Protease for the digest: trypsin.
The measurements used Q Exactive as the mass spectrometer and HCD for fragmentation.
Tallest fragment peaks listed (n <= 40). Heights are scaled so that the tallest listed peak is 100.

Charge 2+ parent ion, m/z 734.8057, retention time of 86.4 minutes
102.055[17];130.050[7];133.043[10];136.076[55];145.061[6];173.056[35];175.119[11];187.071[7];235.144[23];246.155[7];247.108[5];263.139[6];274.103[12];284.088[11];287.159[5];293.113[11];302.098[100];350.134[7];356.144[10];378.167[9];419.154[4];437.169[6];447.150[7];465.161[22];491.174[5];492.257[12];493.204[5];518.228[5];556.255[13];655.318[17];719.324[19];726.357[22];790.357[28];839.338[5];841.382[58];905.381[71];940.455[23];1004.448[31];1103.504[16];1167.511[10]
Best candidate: N[+0.9840]GEYVDAYYM[+15.9949]AR
Posterior probability: 98%
Mods: deamidation on N1 and oxidation on M10
Elemental formula: C64H89N15O23S
Calculated monoisotopic mass: 1467.5976 Da
Error: -0.5 ppm
Share of listed intensity explained: 89%
Bonds covered: 9 of 11
Observed mass: 1467.597 Da
Order taken from the database: N1-G2, Y9-M10
Marked peaks: 302.098 [b3], 905.381 [y7], 841.382 [y7-CH4SO], 136.076 [immonium Y], 173.056 [b2], 1004.448 [y8], 790.357 [y6], 940.455 [y8-CH4SO], 235.144 [int YV-CO], 465.161 [b4], 726.357 [y6-CH4SO], 719.324 [y5], 102.055 [immonium E], 655.318 [y5-CH4SO], 556.255 [y4], 274.103 [a3], 492.257 [y4-CH4SO], 293.113 [int EY], 284.088 [b3-H2O], 175.119 [y1], 1167.511 [y9], 378.167 [int YVD], 350.134 [int GEY], 187.071 [int GE], 447.150 [b4-H2O], 246.155 [y2], 145.061 [a2], 263.139 [int YV], 437.169 [a4]